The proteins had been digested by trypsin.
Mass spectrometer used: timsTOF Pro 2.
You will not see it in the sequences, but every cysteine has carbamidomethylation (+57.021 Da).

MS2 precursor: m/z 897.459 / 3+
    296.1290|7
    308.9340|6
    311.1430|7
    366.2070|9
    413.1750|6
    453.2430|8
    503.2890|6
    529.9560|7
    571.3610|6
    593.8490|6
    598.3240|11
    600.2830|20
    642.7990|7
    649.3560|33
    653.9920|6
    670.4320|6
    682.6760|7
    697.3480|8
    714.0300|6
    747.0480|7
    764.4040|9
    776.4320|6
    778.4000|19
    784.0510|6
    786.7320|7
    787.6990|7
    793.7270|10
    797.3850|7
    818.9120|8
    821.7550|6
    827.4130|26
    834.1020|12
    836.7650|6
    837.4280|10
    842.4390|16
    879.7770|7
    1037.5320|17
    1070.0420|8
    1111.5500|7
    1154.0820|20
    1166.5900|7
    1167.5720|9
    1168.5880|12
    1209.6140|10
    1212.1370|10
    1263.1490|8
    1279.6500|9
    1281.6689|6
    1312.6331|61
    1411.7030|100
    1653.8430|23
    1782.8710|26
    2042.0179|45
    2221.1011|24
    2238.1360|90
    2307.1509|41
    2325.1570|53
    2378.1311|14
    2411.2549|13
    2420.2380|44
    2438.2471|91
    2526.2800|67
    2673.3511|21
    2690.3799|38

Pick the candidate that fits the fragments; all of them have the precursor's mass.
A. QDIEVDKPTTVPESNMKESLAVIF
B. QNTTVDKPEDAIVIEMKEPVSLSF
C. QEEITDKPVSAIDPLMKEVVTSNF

B, peptide QNTTVDKPEDAIVIEMKEPVSLSF.

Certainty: 99%
Interpreted peaks:
m/z 366.2070: y3
m/z 453.2430: y4
m/z 600.2830: b11^2
m/z 649.3560: y6
m/z 697.3480: b13-H2O^2
m/z 778.4000: y7
m/z 818.9120: b15-NH3^2
m/z 827.4130: b15^2
m/z 1037.5320: y9
m/z 1070.0420: b19^2
m/z 1154.0820: b21-H2O^2
m/z 1166.5900: y10
m/z 1263.1490: b23^2
m/z 1279.6500: y11
m/z 1281.6689: y23^2
m/z 1312.6331: b12
m/z 1411.7030: b13
m/z 1653.8430: b15
m/z 2042.0179: b18
m/z 2221.1011: b20-NH3
m/z 2238.1360: b20
m/z 2307.1509: b21-H2O
m/z 2325.1570: b21
m/z 2420.2380: b22-H2O
m/z 2438.2471: b22
m/z 2690.3799: prec